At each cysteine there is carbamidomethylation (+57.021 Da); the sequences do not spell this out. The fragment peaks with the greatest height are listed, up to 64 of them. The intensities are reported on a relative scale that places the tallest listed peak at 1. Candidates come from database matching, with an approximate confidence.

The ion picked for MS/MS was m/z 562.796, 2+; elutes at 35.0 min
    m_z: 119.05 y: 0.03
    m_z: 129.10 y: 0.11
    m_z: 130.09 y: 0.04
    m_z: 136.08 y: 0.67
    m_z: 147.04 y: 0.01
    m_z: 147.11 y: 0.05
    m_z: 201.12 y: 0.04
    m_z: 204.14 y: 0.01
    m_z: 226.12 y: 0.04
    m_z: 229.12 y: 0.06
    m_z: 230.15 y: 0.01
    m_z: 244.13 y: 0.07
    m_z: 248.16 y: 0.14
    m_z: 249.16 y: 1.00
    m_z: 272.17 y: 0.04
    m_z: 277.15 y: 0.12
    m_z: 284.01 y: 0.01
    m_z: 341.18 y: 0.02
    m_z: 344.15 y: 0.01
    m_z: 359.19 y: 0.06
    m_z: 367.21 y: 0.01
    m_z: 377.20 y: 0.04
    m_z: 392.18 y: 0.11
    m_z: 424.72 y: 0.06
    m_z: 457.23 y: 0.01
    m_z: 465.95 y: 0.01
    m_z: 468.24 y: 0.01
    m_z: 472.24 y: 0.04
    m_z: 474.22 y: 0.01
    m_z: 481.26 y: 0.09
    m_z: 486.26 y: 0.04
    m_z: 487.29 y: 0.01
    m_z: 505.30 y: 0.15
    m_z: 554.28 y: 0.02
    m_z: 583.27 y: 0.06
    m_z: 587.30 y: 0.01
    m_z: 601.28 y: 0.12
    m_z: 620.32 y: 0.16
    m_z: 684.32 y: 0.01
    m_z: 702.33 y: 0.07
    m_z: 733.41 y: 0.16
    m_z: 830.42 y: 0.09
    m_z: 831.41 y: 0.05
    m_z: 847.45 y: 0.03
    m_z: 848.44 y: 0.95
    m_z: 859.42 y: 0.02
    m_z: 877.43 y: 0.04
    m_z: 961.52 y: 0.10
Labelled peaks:
y1: 147.11
y2: 248.16
y3: 377.20
y4: 505.30
y5: 620.32
y6: 733.41
y6(2+): 367.21
y7: 848.44
y7(2+): 424.72
y8: 961.52
y8(2+): 481.26
b2: 277.15
b3: 392.18
b7: 877.43
y1-18: 129.10
y1-17: 130.09
y2-18: 230.15
y3-18: 359.19
y4-18: 487.29
y7-18: 830.42
y7-17: 831.41
b7-18: 859.42
a2: 249.16
precursor-17(2+): 554.28
IN(deam)-28 internal: 201.12
IN(deam) internal: 229.12
DK internal: 244.13
N(deam)LD internal: 344.15
IN(deam)LD internal: 457.23
N(deam)LDK internal: 472.24
DKET internal: 474.22
LDKE internal: 486.26
immonium Y: 136.08
Proposed peptide: YIN(deam)LDKETK
Confidence: near certain
Mods: deamidation on N3 | Chemical formula: C50H81N11O18 | Backbone bonds with an ion: 8 of 8 | Protein: NADH dehydrogenase [ubiquinone] iron-sulfur protein 6, mitochondrial (NDUFS6, O75380) | Location: 100-108 | Protein's organism: Homo sapiens | Order not fixed by the main ion series: none

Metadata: The sample was taken from Homo sapiens. Peptide fragmentation: HCD.